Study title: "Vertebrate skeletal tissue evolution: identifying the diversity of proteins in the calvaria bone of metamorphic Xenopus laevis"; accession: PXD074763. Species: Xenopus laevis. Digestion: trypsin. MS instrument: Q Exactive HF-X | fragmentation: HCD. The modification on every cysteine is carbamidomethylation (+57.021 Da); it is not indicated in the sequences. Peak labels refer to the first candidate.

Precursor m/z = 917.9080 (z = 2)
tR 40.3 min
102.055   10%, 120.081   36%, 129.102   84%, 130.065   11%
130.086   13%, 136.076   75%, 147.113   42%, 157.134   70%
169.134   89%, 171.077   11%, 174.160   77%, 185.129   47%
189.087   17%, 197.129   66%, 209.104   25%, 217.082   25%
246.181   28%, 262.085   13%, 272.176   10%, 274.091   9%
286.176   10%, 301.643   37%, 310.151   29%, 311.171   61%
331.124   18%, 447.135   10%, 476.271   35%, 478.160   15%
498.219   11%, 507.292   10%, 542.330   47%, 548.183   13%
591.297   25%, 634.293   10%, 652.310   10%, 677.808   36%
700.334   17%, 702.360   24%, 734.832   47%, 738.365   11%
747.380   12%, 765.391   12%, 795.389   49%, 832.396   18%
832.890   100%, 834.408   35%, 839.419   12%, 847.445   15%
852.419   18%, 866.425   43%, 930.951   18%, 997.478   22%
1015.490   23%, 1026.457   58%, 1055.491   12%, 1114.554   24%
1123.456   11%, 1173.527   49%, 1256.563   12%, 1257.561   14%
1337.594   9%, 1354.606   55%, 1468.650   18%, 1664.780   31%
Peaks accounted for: y1 +K = 147.113; y2 +V = 246.181; y4 +TE = 476.271; y5 +D = 591.297; y6 +F = 738.365; y7 +G = 795.389; y8 +A = 866.425; y9 +C = 1026.457; y10 +F = 1173.527; b2 +AI = 185.129; b3 +T = 286.176; y1-H2O = 129.102; y1-NH3 = 130.086; y11-CH4SO = 1256.563; b5-NH3 = 498.219; a2 = 157.134; internal TDN = 331.124; internal TDNM(ox) = 478.160; imm E = 102.055; imm F = 120.081; y11-CH4SO iso1 = 1257.561
Likeliest peptide: AITDNM(ox)FCAGFDTEVK 90%
Mods: oxidation on M6
Elemental formula: C78H119N19O28S2
Calculated mass: 1833.7913 Da
Share of listed intensity explained: 36%
Bonds covered: 11 of 15
Protein: coagulation factor Xa (f10.L, Q6PAG2)
Protein's organism: Xenopus laevis
Cleavage: one end was not made by the enzyme